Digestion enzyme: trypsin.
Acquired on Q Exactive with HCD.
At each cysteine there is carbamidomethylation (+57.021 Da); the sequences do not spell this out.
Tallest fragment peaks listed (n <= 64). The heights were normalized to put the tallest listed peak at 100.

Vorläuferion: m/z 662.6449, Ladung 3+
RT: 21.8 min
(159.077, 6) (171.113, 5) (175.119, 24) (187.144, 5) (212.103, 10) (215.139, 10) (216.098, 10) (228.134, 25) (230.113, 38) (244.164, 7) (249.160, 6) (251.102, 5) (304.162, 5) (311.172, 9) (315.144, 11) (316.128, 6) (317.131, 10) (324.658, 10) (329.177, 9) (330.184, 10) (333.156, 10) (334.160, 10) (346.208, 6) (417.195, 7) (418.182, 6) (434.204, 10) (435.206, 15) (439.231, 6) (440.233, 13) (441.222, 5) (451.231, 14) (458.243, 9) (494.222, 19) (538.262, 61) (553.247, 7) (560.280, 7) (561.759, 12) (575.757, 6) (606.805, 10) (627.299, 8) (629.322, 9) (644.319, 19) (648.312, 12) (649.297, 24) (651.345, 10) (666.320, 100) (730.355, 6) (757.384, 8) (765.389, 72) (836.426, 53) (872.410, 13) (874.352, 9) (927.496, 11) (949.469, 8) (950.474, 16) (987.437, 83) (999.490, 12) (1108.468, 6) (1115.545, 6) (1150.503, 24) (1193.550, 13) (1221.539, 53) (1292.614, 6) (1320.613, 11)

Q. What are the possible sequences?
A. ITREEQDDYAVQSFER
Posterior probability: 0.99

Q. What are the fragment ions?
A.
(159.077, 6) [unknown] (171.113, 5) [int(AV)] (175.119, 24) [y1+] (187.144, 5) [a2+] (212.103, 10) [unknown] (215.139, 10) [b2+] (216.098, 10) [int(QS)] (228.134, 25) [int(VQ)] (230.113, 38) [unknown] (244.164, 7) [unknown] (249.160, 6) [unknown] (251.102, 5) [unknown] (304.162, 5) [y2+] (311.172, 9) [unknown] (315.144, 11) [unknown] (316.128, 6) [unknown] (317.131, 10) [unknown] (324.658, 10) [y5-H2O++] (329.177, 9) [unknown] (330.184, 10) [unknown] (333.156, 10) [unknown] (334.160, 10) [unknown] (346.208, 6) [unknown] (417.195, 7) [unknown] (418.182, 6) [unknown] (434.204, 10) [y3-NH3+] (435.206, 15) [unknown] (439.231, 6) [unknown] (440.233, 13) [unknown] (441.222, 5) [unknown] (451.231, 14) [y3+] (458.243, 9) [unknown] (494.222, 19) [b8++] (538.262, 61) [y4+] (553.247, 7) [unknown] (560.280, 7) [unknown] (561.759, 12) [unknown] (575.757, 6) [b9++] (606.805, 10) [unknown] (627.299, 8) [unknown] (629.322, 9) [b5+] (644.319, 19) [unknown] (648.312, 12) [y5-H2O+] (649.297, 24) [y5-NH3+] (651.345, 10) [unknown] (666.320, 100) [y5+] (730.355, 6) [unknown] (757.384, 8) [b6+] (765.389, 72) [y6+] (836.426, 53) [y7+] (872.410, 13) [b7+] (874.352, 9) [unknown] (927.496, 11) [unknown] (949.469, 8) [unknown] (950.474, 16) [unknown] (987.437, 83) [b8+] (999.490, 12) [y8+] (1108.468, 6) [unknown] (1115.545, 6) [unknown] (1150.503, 24) [b9+] (1193.550, 13) [a10+] (1221.539, 53) [b10+] (1292.614, 6) [a11+] (1320.613, 11) [b11+]

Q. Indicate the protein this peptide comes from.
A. Acetyl-CoA acetyltransferase, cytosolic 1-like (LOC104212058, A0A1U7UU15, Nicotiana sylvestris), residues 180 to 195; the same sequence is also encoded elsewhere (other genes: 3).